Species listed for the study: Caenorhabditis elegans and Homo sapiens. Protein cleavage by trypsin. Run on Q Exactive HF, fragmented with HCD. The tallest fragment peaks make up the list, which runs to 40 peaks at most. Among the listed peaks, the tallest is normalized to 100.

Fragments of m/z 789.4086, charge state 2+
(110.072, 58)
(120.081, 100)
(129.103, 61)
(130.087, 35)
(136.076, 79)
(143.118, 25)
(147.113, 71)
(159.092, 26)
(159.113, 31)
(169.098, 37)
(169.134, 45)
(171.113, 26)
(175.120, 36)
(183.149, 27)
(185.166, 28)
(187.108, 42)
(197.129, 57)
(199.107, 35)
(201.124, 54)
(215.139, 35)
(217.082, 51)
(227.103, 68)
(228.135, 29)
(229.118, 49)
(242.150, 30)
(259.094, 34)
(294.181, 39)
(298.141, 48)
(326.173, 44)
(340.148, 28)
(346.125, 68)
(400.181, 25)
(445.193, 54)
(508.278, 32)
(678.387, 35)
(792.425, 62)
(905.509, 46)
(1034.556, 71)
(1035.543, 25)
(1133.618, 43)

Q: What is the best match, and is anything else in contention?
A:
* VSEEVEINGLDVFK - 99%

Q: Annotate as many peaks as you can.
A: F immonium 120.081 | y1-H2O 129.103 | y1-NH3 130.087 | internal GL-CO 143.118 | y1 147.113 | a2 159.113 | b2-H2O 169.098 | internal GL 171.113 | b2 187.108 | internal EV-CO 201.124 | internal SE 217.082 | internal IN 228.135 | internal EV 229.118 | internal EE 259.094 | y2 294.181 | b3-H2O 298.141 | internal SEE 346.125 | internal NGLD 400.181 | b4 445.193 | y4 508.278 | y6 678.387 | y7 792.425 | y8 905.509 | y9 1034.556 | y10 1133.618

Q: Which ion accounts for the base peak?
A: Ion: F immonium. m/z: 120.081. Corresponds to the immonium ion of phenylalanine.

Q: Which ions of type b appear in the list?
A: b2 and b4.

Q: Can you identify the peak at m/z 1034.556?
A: m/z 1034.556 corresponds to y9, i.e. the last 9 residues (EINGLDVFK), charge 1+.

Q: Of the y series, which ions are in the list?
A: y1, y2, y4, y6, y7, y8, y9 and y10.